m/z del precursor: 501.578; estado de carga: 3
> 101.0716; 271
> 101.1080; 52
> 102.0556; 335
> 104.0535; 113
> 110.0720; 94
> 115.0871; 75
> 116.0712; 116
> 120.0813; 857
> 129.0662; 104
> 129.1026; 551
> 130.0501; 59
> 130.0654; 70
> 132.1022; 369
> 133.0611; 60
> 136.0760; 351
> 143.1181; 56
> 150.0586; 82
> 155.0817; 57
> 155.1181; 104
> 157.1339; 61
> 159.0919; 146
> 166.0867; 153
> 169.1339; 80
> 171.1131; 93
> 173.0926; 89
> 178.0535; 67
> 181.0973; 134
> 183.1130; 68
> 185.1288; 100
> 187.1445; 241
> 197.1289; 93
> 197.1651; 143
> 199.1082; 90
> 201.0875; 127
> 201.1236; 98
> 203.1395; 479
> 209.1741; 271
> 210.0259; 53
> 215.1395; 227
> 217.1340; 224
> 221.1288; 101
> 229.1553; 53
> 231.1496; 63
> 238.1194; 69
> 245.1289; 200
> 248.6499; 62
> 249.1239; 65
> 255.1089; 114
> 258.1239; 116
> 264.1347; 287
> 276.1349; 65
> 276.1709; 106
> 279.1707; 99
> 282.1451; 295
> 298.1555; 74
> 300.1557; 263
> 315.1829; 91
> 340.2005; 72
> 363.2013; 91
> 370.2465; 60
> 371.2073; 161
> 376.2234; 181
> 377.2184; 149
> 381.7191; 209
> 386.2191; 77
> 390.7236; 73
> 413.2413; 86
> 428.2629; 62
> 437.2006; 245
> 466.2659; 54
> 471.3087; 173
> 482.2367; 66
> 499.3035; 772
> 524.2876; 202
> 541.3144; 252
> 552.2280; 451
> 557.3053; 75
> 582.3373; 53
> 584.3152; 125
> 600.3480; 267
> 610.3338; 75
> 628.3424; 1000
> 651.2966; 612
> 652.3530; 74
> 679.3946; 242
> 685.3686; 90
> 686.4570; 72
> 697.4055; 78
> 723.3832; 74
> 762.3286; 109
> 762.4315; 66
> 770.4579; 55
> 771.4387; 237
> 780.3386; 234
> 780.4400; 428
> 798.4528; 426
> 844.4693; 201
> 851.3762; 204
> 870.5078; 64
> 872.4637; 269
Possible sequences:
1) KFTFQAEVDRMM (0.99)
Elemental formula: C66H103N17O19S2 | Calculated mass: 1501.7058 Da | Explained intensity: 28% | Bond coverage: 9 of 11 | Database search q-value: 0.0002
Ion assignments: 150.0586 (y1), 437.2006 (y3), 552.2280 (y4), 651.2966 (y5), 780.3386 (y6), 851.3762 (y7), 276.1709 (b2), 377.2184 (b3), 524.2876 (b4), 652.3530 (b5), 723.3832 (b6), 762.3286 (y6-H2O), 101.1080 (a1), 282.1451 (internal-AEV-H2O), 300.1557 (internal-AEV), 371.2073 (internal-VDR), 101.0716 (Imm-Q), 102.0556 (Imm-E), 104.0535 (Imm-M), 120.0813 (Imm-F)

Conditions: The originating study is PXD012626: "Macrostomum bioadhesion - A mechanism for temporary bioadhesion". The sample originates from Macrostomum lignano. Experimental condition: strain: DV1; material: tail tissue; extract: deglycosylated. Protease used: Lys-N. The instrument in this experiment was Q Exactive; ions were fragmented by HCD.